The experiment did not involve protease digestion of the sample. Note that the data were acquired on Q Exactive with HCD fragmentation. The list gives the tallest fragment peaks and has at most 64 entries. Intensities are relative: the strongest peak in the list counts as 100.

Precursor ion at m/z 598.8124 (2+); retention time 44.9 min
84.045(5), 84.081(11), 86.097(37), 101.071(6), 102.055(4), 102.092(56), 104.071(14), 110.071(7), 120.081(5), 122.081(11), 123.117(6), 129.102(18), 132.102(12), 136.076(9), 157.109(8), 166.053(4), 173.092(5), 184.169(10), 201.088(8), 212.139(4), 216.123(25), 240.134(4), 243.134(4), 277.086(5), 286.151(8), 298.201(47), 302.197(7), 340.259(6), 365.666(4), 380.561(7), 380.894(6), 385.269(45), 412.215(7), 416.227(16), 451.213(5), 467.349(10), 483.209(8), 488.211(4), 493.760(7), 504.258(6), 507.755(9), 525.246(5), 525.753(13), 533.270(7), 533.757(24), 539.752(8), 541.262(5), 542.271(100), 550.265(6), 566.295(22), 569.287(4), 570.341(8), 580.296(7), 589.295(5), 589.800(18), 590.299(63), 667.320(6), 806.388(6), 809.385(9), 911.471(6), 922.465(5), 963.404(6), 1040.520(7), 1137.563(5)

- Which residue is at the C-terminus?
  L/I, leucine or isoleucine.

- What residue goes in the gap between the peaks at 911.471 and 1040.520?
  It works out to 129.049, which fits glutamate (E) (residue mass 129.043).

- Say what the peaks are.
  m/z 84.045: imm E-H2O
m/z 86.097: imm L/I
m/z 101.071: imm Q
m/z 102.055: imm E
m/z 120.081: imm F
m/z 132.102: y1
m/z 136.076: imm Y
m/z 286.151: b2
m/z 412.215: b6(2+)
m/z 504.258: b4
m/z 533.270: b8(2+)
m/z 590.299: precursor-NH3(2+)
m/z 667.320: b5
m/z 806.388: b6-NH3
m/z 911.471: y7
m/z 1040.520: y8

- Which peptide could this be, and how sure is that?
  REAFYRQNL
Reliability: confident
Not ruled out: -

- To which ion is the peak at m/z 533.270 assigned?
  At m/z 533.270: b8(2+), corresponding to the first 8 residues (REAFYRQN), charge 2+.

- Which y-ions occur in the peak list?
  y1, y7 and y8.

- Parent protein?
  Protein transport protein Sec61 subunit alpha isoform 2 (SEC61A2, Q9H9S3), residues 231 to 239; number of other genes with the same peptide: 1.